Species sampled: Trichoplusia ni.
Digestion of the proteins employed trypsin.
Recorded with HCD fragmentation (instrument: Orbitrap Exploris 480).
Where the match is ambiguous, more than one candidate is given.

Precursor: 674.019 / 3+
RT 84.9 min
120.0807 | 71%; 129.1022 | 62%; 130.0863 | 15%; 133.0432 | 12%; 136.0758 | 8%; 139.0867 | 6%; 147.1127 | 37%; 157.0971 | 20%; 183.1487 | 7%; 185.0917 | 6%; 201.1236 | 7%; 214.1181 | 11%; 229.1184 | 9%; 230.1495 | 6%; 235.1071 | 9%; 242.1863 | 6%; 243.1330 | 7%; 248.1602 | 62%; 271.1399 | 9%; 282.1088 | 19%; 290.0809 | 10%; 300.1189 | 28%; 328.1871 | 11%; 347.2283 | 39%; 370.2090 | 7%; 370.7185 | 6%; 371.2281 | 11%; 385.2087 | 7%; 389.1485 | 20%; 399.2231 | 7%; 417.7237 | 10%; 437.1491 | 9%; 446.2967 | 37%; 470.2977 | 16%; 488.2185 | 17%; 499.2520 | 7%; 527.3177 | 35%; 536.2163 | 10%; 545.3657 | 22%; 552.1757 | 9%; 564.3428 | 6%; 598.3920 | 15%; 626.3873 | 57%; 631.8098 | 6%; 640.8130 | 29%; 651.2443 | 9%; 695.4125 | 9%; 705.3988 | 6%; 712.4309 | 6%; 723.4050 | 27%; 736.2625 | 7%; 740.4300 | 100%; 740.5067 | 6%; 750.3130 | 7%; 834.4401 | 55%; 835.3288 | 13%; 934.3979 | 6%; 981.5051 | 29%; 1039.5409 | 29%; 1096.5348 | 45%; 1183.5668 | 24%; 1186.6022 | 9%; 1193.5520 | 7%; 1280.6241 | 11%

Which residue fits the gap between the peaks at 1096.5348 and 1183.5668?
Observed 87.0320, residue mass 87.0320, matched to serine (S).

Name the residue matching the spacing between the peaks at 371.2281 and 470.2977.
The interval measures 99.0696 and matches valine (V), residue mass 99.0684.

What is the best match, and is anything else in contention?
- KLEVGVNPSDFC(cam)EVVVTK | secure

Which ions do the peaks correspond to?
  120.0807 imm. F
  129.1022 y1-H2O
  130.0863 y1-NH3
  133.0432 imm. C(cam)
  147.1127 y1
  157.0971 int. VG
  185.0917 int. PS
  201.1236 int. VT
  214.1181 int. VN
  229.1184 int. EV
  230.1495 y2-H2O
  242.1863 b2
  243.1330 int. LE
  248.1602 y2
  271.1399 int. GVN
  282.1088 int. PSD-H2O
  290.0809 int. C(cam)E
  300.1189 int. PSD
  328.1871 int. EVV
  347.2283 y3
  370.2090 int. VGVN
  370.7185 b7²⁺
  371.2281 b3
  385.2087 int. EVGV
  389.1485 int. C(cam)EV
  399.2231 int. LEVG
  417.7237 y7²⁺
  437.1491 int. FC(cam)E
  446.2967 y4
  470.2977 b4
  488.2185 int. C(cam)EVV
  527.3177 b5
  536.2163 int. FC(cam)EV
  545.3657 y5
  552.1757 int. DFC(cam)E
  598.3920 a6
  626.3873 b6
  631.8098 y11-H2O²⁺
  640.8130 y11²⁺
  712.4309 a7
  723.4050 b7-NH3
  736.2625 int. PSDFC(cam)E
  740.4300 b7
  834.4401 y7
  981.5051 y8
  1039.5409 b10
  1096.5348 y9
  1183.5668 y10
  1186.6022 b11
  1280.6241 y11

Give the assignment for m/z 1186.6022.
At m/z 1186.6022 the ion is b11, which denotes the first 11 residues (KLEVGVNPSDF), charge 1+.